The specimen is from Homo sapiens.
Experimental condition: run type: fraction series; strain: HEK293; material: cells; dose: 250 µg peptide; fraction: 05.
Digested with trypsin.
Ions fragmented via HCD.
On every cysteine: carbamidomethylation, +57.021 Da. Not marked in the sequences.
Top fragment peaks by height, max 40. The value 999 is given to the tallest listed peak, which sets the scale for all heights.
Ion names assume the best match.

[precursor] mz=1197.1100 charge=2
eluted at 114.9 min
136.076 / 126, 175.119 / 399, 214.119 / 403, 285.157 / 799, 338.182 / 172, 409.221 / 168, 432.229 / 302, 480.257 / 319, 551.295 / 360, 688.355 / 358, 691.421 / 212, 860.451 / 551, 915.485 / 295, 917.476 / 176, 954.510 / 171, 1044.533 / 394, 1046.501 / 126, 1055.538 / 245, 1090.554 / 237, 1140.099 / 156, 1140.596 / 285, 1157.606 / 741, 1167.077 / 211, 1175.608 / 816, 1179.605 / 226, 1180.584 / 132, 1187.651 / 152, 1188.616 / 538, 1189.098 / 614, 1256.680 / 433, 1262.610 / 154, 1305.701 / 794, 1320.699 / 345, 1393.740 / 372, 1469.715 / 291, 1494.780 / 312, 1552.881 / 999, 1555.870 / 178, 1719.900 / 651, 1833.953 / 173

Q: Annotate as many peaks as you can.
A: [(136.076, "immonium Y"), (175.119, "y1"), (214.119, "b2"), (285.157, "b3"), (338.182, "y2"), (409.221, "y3"), (432.229, "b4"), (480.257, "y4"), (551.295, "y5"), (688.355, "y6"), (860.451, "y15 2+"), (915.485, "y8"), (917.476, "y16 2+"), (1044.533, "y9"), (1090.554, "y19 2+"), (1140.099, "y20 2+"), (1140.596, "y10-NH3"), (1157.606, "y10"), (1256.680, "y11"), (1393.740, "y12"), (1494.780, "y13"), (1719.900, "y15"), (1833.953, "y16")]

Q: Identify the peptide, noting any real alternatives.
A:
* (+43.01)-AVAFQNPQTHVIENLHAAAYR | 99%

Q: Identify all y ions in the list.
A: y1, y2, y3, y4, y5, y6, y8, y9, y10, y11, y12, y13, y15, y16, y19 and y20.

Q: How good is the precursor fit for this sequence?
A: The calculated m/z comes out at 1197.1091, for an error of +0.8 ppm.

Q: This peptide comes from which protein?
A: Cytochrome b-c1 complex subunit 2, mitochondrial (UQCRC2, P22695), residues 163 to 183.